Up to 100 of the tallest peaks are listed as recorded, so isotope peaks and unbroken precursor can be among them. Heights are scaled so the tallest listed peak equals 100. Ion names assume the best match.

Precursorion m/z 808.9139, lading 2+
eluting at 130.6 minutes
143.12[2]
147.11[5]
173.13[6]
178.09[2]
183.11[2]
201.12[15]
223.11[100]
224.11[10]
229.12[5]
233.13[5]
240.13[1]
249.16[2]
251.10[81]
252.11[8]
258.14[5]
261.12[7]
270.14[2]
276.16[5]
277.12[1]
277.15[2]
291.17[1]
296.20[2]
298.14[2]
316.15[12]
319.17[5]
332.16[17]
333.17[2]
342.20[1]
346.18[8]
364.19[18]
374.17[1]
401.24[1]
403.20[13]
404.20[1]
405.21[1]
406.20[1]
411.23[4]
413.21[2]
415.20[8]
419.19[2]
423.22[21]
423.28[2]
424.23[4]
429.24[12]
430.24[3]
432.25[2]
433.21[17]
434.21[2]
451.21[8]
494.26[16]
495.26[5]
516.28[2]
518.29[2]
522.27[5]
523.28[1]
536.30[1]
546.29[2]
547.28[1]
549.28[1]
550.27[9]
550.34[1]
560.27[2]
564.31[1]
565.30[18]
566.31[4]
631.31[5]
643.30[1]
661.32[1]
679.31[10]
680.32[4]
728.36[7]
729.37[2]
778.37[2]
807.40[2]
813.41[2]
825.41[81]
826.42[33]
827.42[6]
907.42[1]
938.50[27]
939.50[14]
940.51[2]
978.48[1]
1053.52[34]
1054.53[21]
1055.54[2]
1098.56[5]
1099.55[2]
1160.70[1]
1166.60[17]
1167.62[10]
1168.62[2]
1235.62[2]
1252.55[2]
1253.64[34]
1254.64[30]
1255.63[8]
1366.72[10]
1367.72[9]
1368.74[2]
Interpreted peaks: y(1) +K at 147.11, y(2) +E at 276.16, y(3) +F at 423.22, y(4) +A at 494.26, y(5) +A at 565.30, y(6) +Y at 728.36, y(7) +P at 825.41, y(7)++ at 413.21, y(8) +L at 938.50, y(9) +D at 1053.52, y(10) +L at 1166.60, y(11) +S at 1253.64, y(12) +L at 1366.72, b(2) +SY at 251.10, b(3) +L at 364.19, b(4) +S at 451.21, b(5) +L at 564.31, y(2)-H2O at 258.14, y(3)-H2O at 405.21, y(3)-NH3 at 406.20, y(5)-H2O at 547.28, y(11)-H2O at 1235.62, b(3)-H2O at 346.18, b(4)-H2O at 433.21, b(5)-H2O at 546.29, b(6)-H2O at 661.32, a(2) at 223.11, internal LS-CO at 173.13, internal LS-H2O at 183.11, internal LS at 201.12, internal LD at 229.12, internal PY-CO at 233.13, internal YL-CO at 249.16, internal PY at 261.12, internal FE at 277.12, internal YL at 277.15, internal SLD-H2O at 298.14, internal SLD at 316.15, internal PYA at 332.16, internal LDL at 342.20, internal PYAA at 403.20, internal AAFE at 419.19, internal LSLD at 429.24, internal PYAAF at 550.27, internal PYAAFE at 679.31, a(2) isotope at 224.11, b(2) isotope at 252.11, internal PYA isotope at 333.17, internal PYAA isotope at 404.20, y(3) isotope at 424.23, internal LSLD isotope at 430.24, b(4)-H2O isotope at 434.21, y(4) isotope at 495.26, y(5) isotope at 566.31, internal PYAAFE isotope at 680.32, y(6) isotope at 729.37, y(7) isotope at 826.42, y(7) 2nd isotope at 827.42, y(8) isotope at 939.50, y(8) 2nd isotope at 940.51, y(9) isotope at 1054.53, y(9) 2nd isotope at 1055.54, y(10) isotope at 1167.62, y(10) 2nd isotope at 1168.62, y(11) isotope at 1254.64, y(12) isotope at 1367.72, y(12) 2nd isotope at 1368.74
Interpretation: SYLSLDLPYAAFEK
Certainty: very strong, 99%
Chemical formula: C77H113N15O23
Error: -0.1 ppm
Share of listed intensity explained: 91%
Cleavages seen: 12 of 13
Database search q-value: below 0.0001
Organism: Bdellovibrio bacteriovorus

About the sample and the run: Sample conditions: organism: Bdellovibrio bacteriovorus; material: cells; extract: whole cell extract; method: Q Exactive, HCD, 120 min gradient. Peptides were produced with trypsin as the protease. The method of fragmentation was HCD.